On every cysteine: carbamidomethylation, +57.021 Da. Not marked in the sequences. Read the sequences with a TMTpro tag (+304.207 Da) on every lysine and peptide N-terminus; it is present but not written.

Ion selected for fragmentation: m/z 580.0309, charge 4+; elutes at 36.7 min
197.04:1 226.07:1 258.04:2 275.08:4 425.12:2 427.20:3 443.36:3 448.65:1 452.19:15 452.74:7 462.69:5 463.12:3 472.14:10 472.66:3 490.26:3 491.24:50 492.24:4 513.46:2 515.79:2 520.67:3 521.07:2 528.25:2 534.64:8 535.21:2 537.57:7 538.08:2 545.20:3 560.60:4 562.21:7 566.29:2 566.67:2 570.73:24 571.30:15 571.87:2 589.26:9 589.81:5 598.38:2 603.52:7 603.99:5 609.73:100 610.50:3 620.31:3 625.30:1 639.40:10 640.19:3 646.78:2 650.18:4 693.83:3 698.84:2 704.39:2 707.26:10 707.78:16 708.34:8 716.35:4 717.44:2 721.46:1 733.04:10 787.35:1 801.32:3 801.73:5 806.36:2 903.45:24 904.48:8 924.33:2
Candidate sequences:
#1 ADPQHGDDHHPVSPSFNR [0.99]
Mods: only the fixed ones | Mass error: -0.5 ppm | Matched intensity: 65% | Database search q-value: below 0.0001 | Source protein: NAD-specific glutamate dehydrogenase, large form (KY5_3163c, A0A291Q8Z4) | Species: Streptomyces formicae | Neutral mass: 2316.094 Da
Peak identities: {"y8++": 452.19, "b2+": 491.24, "b2+ isotope": 492.24, "y9++": 520.67, "b8++": 570.73, "y10++": 589.26, "y16+++": 609.73, "y5+": 620.31, "b9++": 639.40, "y11++": 646.78, "y6+": 707.26, "b10++": 707.78, "b4+": 716.35, "b4+ isotope": 717.44, "y13++": 733.04, "y14++": 801.32, "y8+": 903.45, "y8+ isotope": 904.48}

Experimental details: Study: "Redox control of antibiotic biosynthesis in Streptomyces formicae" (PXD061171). This sample is of Streptomyces formicae origin. Sample conditions: material: whole-cell biomass; medium: SFM agar; time: 5 days growth. Cleavage enzyme: trypsin. The instrument was Orbitrap Eclipse, and the fragmentation method was CID. Fragments were measured at unit resolution, so match them within 0.5 m/z.